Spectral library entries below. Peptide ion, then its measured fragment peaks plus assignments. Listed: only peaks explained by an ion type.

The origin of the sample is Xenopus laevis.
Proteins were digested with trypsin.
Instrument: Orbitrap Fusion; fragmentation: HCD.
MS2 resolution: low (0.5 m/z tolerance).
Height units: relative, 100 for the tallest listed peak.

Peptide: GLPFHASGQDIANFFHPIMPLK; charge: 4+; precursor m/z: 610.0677
{129.14, 17.4} (y1-H2O+), {143.04, 100.0} (a2+), {147.01, 26.4} (y1+), {171.09, 19.8} (b2+), {357.25, 47.2} (y3+)
{384.08, 14.8} (b8++), {415.03, 13.8} (b4+), {488.30, 11.8} (y4+), {622.47, 27.9} (y10++), {657.96, 48.7} (y11++)
{698.27, 59.5} (y6+), {714.45, 35.9} (y12++), {756.60, 22.6} (y20+++), {771.90, 18.8} (y13++), {835.42, 19.1} (y7+)
{982.48, 19.4} (y8+), {1010.37, 12.5} (b10+), {1125.71, 9.5} (y20-NH3++), {1129.68, 12.7} (y9+)
Estimated confidence: 99%

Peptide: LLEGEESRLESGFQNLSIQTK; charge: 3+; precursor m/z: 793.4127
{120.21, 7.1} (immonium F), {129.11, 15.7} (y1-H2O+), {147.10, 12.2} (y1+), {199.14, 83.8} (a2+), {227.16, 31.9} (b2+)
{248.19, 15.0} (y2+), {356.14, 7.9} (b3+), {358.10, 12.0} (y3-H2O+), {359.13, 16.1} (y3-NH3+), {376.18, 18.2} (y3+)
{489.18, 9.6} (y4+), {576.25, 22.5} (y5+), {577.14, 6.7} (y5+ isotope), {689.36, 14.3} (y6+), {690.39, 7.3} (y6+ isotope)
{788.41, 7.7} (b14++), {803.43, 14.2} (y7+), {919.12, 12.6} (y16++), {983.67, 9.0} (y17++), {1067.73, 32.8} (y19-H2O++)
{1076.69, 100.0} (y19++), {1133.19, 25.0} (y20++)
Estimated confidence: 99%

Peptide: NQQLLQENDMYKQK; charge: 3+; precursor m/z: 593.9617
{129.07, 100.0} (y1-H2O+), {136.10, 12.1} (immonium Y), {147.07, 17.3} (y1+), {226.04, 29.7} (b2-NH3+), {243.09, 18.5} (b2+)
{371.10, 12.9} (b3+), {403.28, 13.7} (y3+), {484.15, 19.6} (b4+), {566.27, 20.6} (y4+), {769.46, 17.4} (y12++)
{812.32, 11.6} (y6+), {824.55, 10.6} (y13-H2O++), {926.30, 21.4} (y7+), {950.50, 6.3} (b8-H2O+), {951.39, 6.7} (b8-NH3+)
{1038.39, 7.0} (y8-NH3+), {1055.40, 15.6} (y8+), {1056.31, 10.8} (y8+ isotope), {1183.41, 6.8} (y9+), {1296.55, 7.1} (y10+)
{1297.44, 5.0} (y10+ isotope)
Estimated confidence: 99%

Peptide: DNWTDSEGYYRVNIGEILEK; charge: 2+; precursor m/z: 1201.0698
{129.14, 78.4} (y1-H2O+), {230.09, 24.3} (b2+), {258.26, 50.5} (y2-H2O+), {276.15, 33.7} (y2+), {389.30, 67.6} (y3+)
{399.11, 26.7} (b3-NH3+), {500.19, 31.3} (b4-NH3+), {502.22, 29.7} (y4+), {688.51, 59.6} (y6+), {777.86, 32.6} (y13++)
{801.26, 42.7} (y7+ or b13++), {848.52, 44.5} (b7+), {885.74, 100.0} (y15++), {950.59, 58.4} (b16++), {993.69, 76.0} (y17++)
{1051.49, 24.8} (b9-NH3+), {1143.80, 77.3} (y19++), {1231.48, 36.6} (b10+), {1713.85, 24.3} (b14+)
Estimated confidence: 99%

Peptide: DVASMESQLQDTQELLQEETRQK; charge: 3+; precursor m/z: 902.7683
{129.03, 23.2} (y1-H2O+), {187.12, 100.0} (a2+), {215.07, 71.7} (b2+), {286.11, 26.7} (b3+), {355.18, 26.4} (b4-H2O+)
{373.10, 22.2} (b4+), {532.12, 12.1} (y4+), {661.21, 15.0} (y5+), {752.05, 13.7} (y12++), {807.77, 17.3} (y20+++)
{873.50, 36.2} (y14++), {918.38, 17.9} (y7+), {930.13, 67.3} (y15++), {994.06, 33.0} (y16++), {1037.64, 77.2} (y17++)
{1102.49, 81.2} (y18++), {1144.52, 20.9} (y9+), {1167.77, 53.3} (y19++), {1211.57, 53.7} (y20++), {1246.88, 56.5} (y21++)
Estimated confidence: 99%